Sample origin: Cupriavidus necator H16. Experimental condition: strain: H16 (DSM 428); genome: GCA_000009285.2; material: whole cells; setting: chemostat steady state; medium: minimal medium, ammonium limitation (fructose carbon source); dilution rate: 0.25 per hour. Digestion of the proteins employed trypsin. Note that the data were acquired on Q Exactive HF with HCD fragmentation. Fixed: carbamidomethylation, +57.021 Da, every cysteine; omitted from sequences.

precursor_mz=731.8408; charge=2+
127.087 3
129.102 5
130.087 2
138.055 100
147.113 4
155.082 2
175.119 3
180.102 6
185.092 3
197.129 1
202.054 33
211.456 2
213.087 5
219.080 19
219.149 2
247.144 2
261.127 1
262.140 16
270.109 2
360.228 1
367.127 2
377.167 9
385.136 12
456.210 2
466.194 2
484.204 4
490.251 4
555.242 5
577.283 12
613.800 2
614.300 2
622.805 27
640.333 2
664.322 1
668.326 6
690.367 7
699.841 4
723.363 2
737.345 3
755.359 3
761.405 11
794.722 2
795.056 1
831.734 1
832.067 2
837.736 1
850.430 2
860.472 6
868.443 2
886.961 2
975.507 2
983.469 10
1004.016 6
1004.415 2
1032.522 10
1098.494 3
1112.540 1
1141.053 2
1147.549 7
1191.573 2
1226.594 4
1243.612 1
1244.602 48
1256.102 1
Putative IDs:
1. AM(ox)PDGDVALSLN(deam)DK, probability 0.99
Mods: oxidation on M2 and deamidation on N12
Chemical formula: C60H99N15O25S
Mass error: +0.9 ppm
Explained intensity: 51%
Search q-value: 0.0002
Protein's organism: Cupriavidus necator
Fragment annotation: 129.10 -> y1-H2O+, 130.09 -> y1-NH3+, 147.11 -> y1+, 155.08 -> b2-CH4SO+, 185.09 -> internal-PD-CO, 213.09 -> internal-PD, 219.08 -> b2+, 262.14 -> y2+, 270.11 -> internal-PDG, 377.17 -> y3+, 385.14 -> internal-PDGD, 484.20 -> internal-PDGDV, 490.25 -> y4+, 555.24 -> internal-PDGDVA, 577.28 -> y5+, 613.80 -> y12-H2O++, 614.30 -> y12-H2O++ isotope, 622.81 -> y12++, 690.37 -> y6+, 699.84 -> precursor-CH4SO++, 761.41 -> y7+, 860.47 -> y8+, 975.51 -> y9+, 1032.52 -> y10+, 1147.55 -> y11+, 1226.59 -> y12-H2O+, 1244.60 -> y12+